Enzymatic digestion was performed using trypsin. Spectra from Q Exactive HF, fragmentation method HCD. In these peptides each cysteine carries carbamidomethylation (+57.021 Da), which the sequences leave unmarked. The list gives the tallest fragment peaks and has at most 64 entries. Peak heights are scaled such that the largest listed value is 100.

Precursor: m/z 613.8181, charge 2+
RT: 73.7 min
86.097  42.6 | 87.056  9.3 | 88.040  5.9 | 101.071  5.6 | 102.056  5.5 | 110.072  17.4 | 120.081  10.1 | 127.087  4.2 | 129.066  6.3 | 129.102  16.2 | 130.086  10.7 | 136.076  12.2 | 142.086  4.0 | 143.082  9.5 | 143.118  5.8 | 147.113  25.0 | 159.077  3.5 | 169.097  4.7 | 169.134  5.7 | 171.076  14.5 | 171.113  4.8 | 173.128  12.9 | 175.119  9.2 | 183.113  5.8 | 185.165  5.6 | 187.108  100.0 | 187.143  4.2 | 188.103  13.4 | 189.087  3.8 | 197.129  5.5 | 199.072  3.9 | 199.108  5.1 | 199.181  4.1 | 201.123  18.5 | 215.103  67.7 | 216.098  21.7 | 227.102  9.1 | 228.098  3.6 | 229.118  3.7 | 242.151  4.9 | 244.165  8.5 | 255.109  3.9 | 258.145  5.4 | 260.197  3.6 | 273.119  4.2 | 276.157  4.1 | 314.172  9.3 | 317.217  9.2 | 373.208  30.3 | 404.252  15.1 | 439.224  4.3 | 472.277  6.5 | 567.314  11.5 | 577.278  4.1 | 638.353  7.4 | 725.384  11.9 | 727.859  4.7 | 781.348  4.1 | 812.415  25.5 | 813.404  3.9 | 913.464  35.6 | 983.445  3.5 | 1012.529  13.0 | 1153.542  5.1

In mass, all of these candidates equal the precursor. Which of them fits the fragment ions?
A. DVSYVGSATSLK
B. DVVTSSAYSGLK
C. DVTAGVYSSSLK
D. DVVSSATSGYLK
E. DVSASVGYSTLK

Answer: B
The matched b and y ions number 4 for A, 12 for B, 4 for C, 7 for D and 4 for E.

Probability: 0.99
Explained peaks:
86.10,immonium L/I
88.04,a1
129.10,y1-H2O
130.09,y1-NH3
136.08,immonium Y
143.12,GL-CO internal
147.11,y1
159.08,SA internal
171.08,TS-H2O internal
171.11,GL internal
173.13,VT-CO internal
183.11,VT-H2O internal
187.11,a2
189.09,TS internal
201.12,VT internal
215.10,b2
258.15,SGL internal
260.20,y2
314.17,b3
317.22,y3
404.25,y4
567.31,y5
638.35,y6
725.38,y7
812.42,y8
913.46,y9
1012.53,y10
Further peaks fit a co-eluting peptide: NTGISTISHNVEDVPEK [z=3] - b2 216.10, b3 273.12, y2 276.16, y3 373.21, y4 472.28, y10 1153.54